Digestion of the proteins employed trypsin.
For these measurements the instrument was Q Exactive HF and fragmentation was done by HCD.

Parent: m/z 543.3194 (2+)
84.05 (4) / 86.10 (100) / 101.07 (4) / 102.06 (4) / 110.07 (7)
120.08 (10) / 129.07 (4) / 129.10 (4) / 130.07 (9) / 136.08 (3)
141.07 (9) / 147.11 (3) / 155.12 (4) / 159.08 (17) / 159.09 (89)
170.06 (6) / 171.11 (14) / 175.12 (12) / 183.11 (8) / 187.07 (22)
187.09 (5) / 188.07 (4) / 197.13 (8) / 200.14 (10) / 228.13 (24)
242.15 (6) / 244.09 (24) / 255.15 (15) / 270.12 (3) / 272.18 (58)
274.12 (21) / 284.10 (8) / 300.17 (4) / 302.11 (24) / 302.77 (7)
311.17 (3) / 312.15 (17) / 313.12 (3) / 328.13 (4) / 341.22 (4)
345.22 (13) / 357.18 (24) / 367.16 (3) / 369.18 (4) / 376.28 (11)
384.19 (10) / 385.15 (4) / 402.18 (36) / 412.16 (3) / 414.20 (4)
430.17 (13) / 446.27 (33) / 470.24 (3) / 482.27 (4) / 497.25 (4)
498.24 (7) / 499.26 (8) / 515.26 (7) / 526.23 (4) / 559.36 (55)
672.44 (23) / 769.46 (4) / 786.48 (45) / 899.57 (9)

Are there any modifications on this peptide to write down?
No modification to report.

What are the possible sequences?
GEINLLTGIR (99%)

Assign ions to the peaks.
84.05 = imm E-H2O | 86.10 = imm L/I | 102.06 = imm E | 159.08 = a2 | 175.12 = y1 | 187.07 = b2 | 341.22 = INL internal | 345.22 = y3 | 357.18 = EIN internal | 414.20 = b4 | 446.27 = y4 | 559.36 = y5 | 672.44 = y6 | 769.46 = y7-NH3 | 786.48 = y7 | 899.57 = y8

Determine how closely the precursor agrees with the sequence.
The m/z should be 543.3193 in theory, so the error is +0.2 ppm.

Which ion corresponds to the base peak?
For m/z 86.10, the assignment is imm L/I: the immonium ion of leucine or isoleucine.

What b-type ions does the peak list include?
b2 and b4.

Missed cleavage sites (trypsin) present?
Count: 0.